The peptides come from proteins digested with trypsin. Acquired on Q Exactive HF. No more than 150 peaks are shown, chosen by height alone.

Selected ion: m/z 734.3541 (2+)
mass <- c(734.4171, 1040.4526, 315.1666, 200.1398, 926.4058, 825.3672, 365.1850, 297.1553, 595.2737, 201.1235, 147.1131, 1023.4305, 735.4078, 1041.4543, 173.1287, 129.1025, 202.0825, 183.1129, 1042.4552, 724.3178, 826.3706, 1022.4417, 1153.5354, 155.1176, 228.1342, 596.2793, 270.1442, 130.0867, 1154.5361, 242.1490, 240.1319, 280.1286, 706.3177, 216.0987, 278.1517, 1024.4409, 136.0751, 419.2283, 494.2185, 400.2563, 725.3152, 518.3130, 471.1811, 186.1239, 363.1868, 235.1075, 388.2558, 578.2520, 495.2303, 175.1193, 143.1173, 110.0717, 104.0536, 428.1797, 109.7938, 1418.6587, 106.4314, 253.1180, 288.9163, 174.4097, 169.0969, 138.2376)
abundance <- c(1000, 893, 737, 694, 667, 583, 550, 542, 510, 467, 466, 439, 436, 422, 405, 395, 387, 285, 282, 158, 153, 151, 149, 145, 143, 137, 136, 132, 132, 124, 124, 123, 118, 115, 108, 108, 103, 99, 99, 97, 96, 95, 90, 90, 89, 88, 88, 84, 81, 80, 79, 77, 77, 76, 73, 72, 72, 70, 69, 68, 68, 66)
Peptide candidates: {"LSNLNTTETESMK": "99%"}
Molecular formula: C59H102N16O25S | Bond coverage: 11 of 12
Peaks accounted for: 147.11 y(1) | 278.15 y(2) | 365.19 y(3) | 494.22 y(4) | 595.27 y(5) | 724.32 y(6) | 825.37 y(7) | 926.41 y(8) | 1040.45 y(9) | 1153.54 y(10) | 201.12 b(2) | 315.17 b(3) | 129.10 y(1)-18 | 130.09 y(1)-17 | 578.25 y(5)-17 | 706.32 y(6)-18 | 1022.44 y(9)-18 | 1023.43 y(9)-17 | 183.11 b(2)-18 | 297.16 b(3)-18 | 173.13 a(2) | 200.14 internal-NL-28 | 202.08 internal-SN | 216.10 internal-NT | 228.13 internal-NL | 104.05 imm(M) | 596.28 y(5) M+1 | 725.32 y(6) M+1 | 826.37 y(7) M+1 | 1024.44 y(9)-17 M+1 | 1041.45 y(9) M+1 | 1042.46 y(9) M+2 | 1154.54 y(10) M+1